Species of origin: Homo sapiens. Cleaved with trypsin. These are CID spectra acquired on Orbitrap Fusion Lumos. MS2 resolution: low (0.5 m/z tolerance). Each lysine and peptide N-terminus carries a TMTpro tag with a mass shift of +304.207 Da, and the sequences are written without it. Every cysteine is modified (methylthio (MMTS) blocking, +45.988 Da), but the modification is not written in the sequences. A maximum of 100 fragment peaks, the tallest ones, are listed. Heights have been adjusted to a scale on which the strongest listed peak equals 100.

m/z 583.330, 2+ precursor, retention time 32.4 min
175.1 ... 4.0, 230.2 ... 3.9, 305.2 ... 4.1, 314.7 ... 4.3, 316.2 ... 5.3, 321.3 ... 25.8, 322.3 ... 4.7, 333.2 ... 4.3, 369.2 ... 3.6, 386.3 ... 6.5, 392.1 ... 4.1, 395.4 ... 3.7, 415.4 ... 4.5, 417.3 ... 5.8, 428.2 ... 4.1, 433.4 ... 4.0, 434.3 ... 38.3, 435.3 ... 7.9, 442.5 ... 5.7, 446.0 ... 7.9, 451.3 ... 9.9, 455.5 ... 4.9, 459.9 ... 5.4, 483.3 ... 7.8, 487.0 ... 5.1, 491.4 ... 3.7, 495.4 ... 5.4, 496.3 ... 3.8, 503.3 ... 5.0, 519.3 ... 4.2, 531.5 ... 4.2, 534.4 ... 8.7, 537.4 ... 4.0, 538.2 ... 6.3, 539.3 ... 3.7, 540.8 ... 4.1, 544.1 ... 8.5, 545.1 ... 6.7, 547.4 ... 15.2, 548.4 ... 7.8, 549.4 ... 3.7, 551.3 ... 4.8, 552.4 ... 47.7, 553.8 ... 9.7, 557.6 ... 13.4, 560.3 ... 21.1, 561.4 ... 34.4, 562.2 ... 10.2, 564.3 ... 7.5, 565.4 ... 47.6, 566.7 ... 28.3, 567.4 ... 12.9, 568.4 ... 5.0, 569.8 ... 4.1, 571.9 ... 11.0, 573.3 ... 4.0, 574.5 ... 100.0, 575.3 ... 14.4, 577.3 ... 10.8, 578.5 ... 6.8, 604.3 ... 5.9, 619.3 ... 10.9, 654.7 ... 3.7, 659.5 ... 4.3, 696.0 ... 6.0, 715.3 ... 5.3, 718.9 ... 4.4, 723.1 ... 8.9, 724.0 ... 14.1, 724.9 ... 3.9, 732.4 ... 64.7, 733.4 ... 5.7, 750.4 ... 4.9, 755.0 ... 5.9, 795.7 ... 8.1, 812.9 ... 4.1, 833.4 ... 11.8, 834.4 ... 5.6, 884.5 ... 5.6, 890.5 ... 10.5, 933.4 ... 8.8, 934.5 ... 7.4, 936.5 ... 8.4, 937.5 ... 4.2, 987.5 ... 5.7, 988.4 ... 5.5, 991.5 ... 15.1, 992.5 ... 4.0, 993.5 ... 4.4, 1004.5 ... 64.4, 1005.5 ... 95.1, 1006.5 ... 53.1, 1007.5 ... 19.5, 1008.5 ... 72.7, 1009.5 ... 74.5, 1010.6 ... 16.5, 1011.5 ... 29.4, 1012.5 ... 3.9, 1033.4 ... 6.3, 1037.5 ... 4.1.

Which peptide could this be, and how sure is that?
ELGQTGTR
Assignment confidence: 0.99

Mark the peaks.
y1	175.1
y3-NH3	316.2
y3	333.2
y4 or b1	434.3
a2	519.3
b2	547.4
prec-H2O^2+	574.5
b3	604.3
y6	619.3
y7	732.4
y7 isotope	733.4
b5	833.4
b5 isotope	834.4
b6	890.5
b7	991.5
b7 isotope	992.5